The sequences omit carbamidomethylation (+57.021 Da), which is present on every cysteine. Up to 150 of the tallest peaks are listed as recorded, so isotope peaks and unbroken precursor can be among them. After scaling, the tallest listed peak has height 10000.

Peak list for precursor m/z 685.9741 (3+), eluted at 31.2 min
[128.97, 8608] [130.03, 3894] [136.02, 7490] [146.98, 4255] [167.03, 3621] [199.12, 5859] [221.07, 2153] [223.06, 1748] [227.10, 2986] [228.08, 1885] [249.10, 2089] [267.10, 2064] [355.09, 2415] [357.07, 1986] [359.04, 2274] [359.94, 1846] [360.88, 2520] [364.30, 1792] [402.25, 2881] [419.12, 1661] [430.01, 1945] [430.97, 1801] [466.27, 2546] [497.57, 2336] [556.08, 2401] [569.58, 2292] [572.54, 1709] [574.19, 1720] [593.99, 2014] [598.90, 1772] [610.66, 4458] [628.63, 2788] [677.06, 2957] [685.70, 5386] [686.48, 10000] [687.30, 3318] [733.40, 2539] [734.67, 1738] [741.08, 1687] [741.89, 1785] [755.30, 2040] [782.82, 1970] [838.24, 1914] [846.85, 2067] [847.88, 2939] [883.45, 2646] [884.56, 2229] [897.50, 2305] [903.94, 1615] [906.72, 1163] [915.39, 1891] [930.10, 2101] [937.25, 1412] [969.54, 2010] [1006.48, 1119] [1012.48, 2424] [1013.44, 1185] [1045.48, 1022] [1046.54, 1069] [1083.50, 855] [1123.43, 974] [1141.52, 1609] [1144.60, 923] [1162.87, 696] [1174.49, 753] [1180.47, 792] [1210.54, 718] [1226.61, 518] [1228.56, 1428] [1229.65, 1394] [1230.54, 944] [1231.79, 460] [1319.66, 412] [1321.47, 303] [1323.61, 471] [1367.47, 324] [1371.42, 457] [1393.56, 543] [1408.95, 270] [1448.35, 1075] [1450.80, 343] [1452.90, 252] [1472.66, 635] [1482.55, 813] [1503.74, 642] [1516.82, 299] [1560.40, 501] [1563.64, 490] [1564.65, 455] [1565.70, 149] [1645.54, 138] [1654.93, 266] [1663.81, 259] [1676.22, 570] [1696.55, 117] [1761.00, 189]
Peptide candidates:
  IIHEDGYSEEECKQYR (0.99)
Mods: only the fixed ones
Chemical formula: C87H130N24O32S
Monoisotopic mass: 2054.9004 Da
Cleavages seen: 8 of 15
From protein: Guanine nucleotide-binding protein G(i) subunit alpha-2 (gnai2a, Q6TNT8)
Species: Danio rerio
Matched peaks: 136.02: imm Y | 199.12: a2 | 610.66: y14+++ | 227.10: b2 | 883.45: y6 | 466.27: y3 | 1012.48: y7 | 897.50: b8-H2O | 846.85: y13++ | 782.82: y12++ | 915.39: b8 or y14++ | 364.30: b3 | 1141.52: y8 | 1228.56: y9 | 1229.65: y9 M+1 | 1013.44: y7 M+1 | 1563.64: y12 | 1564.65: y12 M+1

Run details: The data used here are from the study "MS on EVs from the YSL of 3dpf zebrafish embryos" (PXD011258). The sample comes from Danio rerio. The peptides come from proteins digested with trypsin. Instrument: LTQ Orbitrap, HCD. Expect fragment mass errors of up to 0.5 m/z.